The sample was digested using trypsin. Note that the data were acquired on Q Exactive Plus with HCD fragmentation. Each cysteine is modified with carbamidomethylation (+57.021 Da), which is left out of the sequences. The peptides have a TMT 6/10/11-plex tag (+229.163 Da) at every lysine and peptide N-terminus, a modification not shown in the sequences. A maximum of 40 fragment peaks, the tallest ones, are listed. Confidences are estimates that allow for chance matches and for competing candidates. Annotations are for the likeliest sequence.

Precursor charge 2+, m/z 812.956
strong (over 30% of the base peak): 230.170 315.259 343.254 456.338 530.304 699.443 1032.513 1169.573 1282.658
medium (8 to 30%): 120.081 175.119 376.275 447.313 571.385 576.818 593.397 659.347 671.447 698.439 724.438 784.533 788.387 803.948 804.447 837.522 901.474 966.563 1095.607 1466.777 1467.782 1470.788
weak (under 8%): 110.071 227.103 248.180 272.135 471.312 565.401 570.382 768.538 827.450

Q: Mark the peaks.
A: 175.119 y1; 530.304 y5; 659.347 y6; 788.387 y7; 901.474 y8; 1032.513 y9; 1169.573 y10; 1282.658 y11; 343.254 b1; 456.338 b2; 593.397 b3; 724.438 b4; 837.522 b5; 966.563 b6; 1095.607 b7; 576.818 b8 2+; 272.135 y2-NH3; 315.259 a1; 565.401 a3; 803.948 precursor-H2O 2+; 804.447 precursor-NH3 2+; 110.071 imm(H); 230.170 intact tag

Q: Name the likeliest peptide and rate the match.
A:
1. ILHMIEEGLANR (near certain, 99%)

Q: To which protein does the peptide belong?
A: P-type Zn(2+) transporter (DQK91_01210, A0A6P1ZMR0), residues 321 to 332 (other genes whose proteins hold it: 1).